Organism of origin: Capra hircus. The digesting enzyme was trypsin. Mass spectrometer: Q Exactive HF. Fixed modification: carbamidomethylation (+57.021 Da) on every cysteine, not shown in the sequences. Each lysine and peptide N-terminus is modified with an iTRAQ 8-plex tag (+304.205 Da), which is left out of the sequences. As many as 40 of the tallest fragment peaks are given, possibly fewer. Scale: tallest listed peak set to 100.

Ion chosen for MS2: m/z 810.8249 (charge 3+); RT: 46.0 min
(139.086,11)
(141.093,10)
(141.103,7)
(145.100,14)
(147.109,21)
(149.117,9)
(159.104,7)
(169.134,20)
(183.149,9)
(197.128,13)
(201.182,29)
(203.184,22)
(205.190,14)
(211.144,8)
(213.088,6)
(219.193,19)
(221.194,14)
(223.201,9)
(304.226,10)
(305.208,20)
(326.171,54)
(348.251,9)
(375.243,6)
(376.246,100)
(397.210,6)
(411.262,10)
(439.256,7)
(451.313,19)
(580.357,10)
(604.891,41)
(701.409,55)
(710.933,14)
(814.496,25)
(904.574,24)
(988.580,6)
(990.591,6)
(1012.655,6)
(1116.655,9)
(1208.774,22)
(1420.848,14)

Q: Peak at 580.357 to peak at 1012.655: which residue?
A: That is a gap of 432.298, so it matches lysine (K) with an iTRAQ 8-plex tag (residue mass 432.300).

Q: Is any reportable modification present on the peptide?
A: No, there is none to report.

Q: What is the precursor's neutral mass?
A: Result 2429.453 Da; calc: (m/z − 1.00728) × 3.

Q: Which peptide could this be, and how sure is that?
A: APLDIPVPDPVKEK, 0.99

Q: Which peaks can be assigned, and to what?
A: 451.313 y1, 580.357 y2, 1012.655 y3, 1208.774 y5, 604.891 y5++, 1420.848 y7, 710.933 y7++, 376.246 b1, 701.409 b4, 814.496 b5, 990.591 b13++, 348.251 a1, 169.134 internal-PV-CO, 183.149 internal-PL-CO, 197.128 internal-PV, 211.144 internal-PL, 213.088 internal-PD, 326.171 internal-PLD, 439.256 internal-PLDI, 305.208 tag ion